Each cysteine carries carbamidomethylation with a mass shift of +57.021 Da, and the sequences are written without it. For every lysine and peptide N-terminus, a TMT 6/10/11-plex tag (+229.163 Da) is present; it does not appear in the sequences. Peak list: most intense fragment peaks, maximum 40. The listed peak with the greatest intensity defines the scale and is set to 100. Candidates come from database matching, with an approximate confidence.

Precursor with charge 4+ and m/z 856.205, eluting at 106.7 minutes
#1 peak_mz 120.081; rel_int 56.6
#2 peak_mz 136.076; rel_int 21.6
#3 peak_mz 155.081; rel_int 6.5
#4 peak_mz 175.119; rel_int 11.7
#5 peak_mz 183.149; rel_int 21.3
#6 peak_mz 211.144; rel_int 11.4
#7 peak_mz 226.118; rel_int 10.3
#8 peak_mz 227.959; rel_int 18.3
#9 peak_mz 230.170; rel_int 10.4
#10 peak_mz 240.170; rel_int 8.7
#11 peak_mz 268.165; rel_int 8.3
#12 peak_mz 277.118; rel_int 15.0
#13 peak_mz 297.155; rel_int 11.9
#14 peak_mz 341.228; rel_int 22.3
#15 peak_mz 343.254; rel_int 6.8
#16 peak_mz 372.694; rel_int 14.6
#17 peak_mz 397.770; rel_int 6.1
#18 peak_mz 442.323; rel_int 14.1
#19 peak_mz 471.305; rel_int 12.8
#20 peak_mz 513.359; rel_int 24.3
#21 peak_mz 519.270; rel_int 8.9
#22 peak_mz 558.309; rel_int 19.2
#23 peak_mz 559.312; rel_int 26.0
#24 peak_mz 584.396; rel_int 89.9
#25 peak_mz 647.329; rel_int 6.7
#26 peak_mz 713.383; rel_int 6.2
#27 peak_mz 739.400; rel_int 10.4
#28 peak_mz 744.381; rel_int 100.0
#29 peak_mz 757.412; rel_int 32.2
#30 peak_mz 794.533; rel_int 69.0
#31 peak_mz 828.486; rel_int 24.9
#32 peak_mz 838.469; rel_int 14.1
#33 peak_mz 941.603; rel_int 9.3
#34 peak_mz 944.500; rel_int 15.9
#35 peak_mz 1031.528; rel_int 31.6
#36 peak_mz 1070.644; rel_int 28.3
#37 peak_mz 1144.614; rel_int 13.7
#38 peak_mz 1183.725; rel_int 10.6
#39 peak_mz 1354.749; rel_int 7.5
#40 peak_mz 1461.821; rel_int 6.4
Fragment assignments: y_1 at 175.119, y_4 at 519.270, y_5 at 647.329, y_6 at 744.381, y_6 2+ at 372.694, y_8 at 944.500, y_9 at 1031.528, y_10 at 1144.614, y_12 at 1354.749, b_1 at 343.254, b_2 at 442.323, b_3 at 513.359, b_4 at 584.396, b_6 at 794.533, b_7 at 941.603, b_8 at 1070.644, b_9 at 1183.725, b_11 at 1461.821, internal GP at 155.081, internal PL-CO at 183.149, internal PL at 211.144, internal PQ at 226.118, internal GPI at 268.165, internal FE at 277.118, internal PQA at 297.155, immonium F at 120.081, immonium Y at 136.076, cleaved tag at 230.170
Peptide: LVAAPLFELYDNSQGYGPIISSLPQALCR (prob. 0.99)
Mods: only the fixed ones; Calculated mass: 3420.7955 Da; Matched intensity: 76%; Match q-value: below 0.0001; Taxon: Drosophila melanogaster; Neutral mass: 3420.791 Da

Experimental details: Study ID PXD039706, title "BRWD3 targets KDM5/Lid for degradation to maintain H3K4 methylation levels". Species of origin: Drosophila melanogaster. Conditions of this sample: material: embryos; time: 18-24 h after egg laying; extract: anti-HA immunoprecipitation; mixed conditions: BRWD3-HA IP and Oregon-R control IP, 3 replicates each. The digesting enzyme was trypsin. How were the spectra acquired? On Orbitrap Fusion, using HCD.